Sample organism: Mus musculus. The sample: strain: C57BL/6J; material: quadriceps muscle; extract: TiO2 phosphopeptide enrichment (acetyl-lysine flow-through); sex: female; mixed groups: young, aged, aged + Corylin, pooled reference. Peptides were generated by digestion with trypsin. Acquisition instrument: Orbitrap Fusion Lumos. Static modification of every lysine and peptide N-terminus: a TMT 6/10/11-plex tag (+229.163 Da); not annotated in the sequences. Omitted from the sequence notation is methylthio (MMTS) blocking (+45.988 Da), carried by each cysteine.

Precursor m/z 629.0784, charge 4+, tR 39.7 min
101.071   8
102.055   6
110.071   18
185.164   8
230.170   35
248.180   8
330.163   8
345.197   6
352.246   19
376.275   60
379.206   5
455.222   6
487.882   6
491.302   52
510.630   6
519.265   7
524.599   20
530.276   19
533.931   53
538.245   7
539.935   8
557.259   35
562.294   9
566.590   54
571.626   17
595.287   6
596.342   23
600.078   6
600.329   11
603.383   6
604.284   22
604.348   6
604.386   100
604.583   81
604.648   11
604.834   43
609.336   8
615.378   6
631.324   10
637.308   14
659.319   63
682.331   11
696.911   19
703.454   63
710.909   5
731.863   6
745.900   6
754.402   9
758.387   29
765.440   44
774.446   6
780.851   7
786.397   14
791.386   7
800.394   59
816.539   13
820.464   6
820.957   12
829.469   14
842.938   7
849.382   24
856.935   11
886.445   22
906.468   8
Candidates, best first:
* DGQEVQHS[Phospho]DRVHIVIDK (near certain, 99%)
Modifications: phosphorylation on S8 | Matched intensity: 72% | Organism: Mus musculus
Labelled peaks:
101.071   8 [Q immonium]
102.055   6 [E immonium]
110.071   18 [H immonium]
185.164   8 [?]
230.170   35 [intact tag]
248.180   8 [?]
330.163   8 [?]
345.197   6 [b1]
352.246   19 [?]
376.275   60 [y1]
379.206   5 [?]
455.222   6 [?]
487.882   6 [b10(3+)]
491.302   52 [y2]
510.630   6 [?]
519.265   7 [?]
524.599   20 [?]
530.276   19 [b3]
533.931   53 [?]
538.245   7 [?]
539.935   8 [?]
557.259   35 [?]
562.294   9 [?]
566.590   54 [b12(3+)]
571.626   17 [?]
595.287   6 [?]
596.342   23 [?]
600.078   6 [?]
600.329   11 [?]
603.383   6 [?]
604.284   22 [b13(3+)]
604.348   6 [?]
604.386   100 [y3]
604.583   81 [p-H3PO4(4+)]
604.648   11 [?]
604.834   43 [p-H3PO4(4+) iso1]
609.336   8 [?]
615.378   6 [?]
631.324   10 [a4]
637.308   14 [b14(3+)]
659.319   63 [b4]
682.331   11 [b10-H3PO4(2+)]
696.911   19 [y10-H3PO4(2+)]
703.454   63 [y4]
710.909   5 [?]
731.863   6 [b11-H3PO4(2+)]
745.900   6 [y10(2+)]
754.402   9 [?]
758.387   29 [b5]
765.440   44 [y11-H3PO4(2+)]
774.446   6 [?]
780.851   7 [b11(2+)]
786.397   14 [?]
791.386   7 [?]
800.394   59 [b12-H3PO4(2+)]
816.539   13 [y5]
820.464   6 [?]
820.957   12 [?]
829.469   14 [y12-H3PO4(2+)]
842.938   7 [?]
849.382   24 [b12(2+)]
856.935   11 [b13-H3PO4(2+)]
886.445   22 [b6]
906.468   8 [b14-H3PO4(2+)]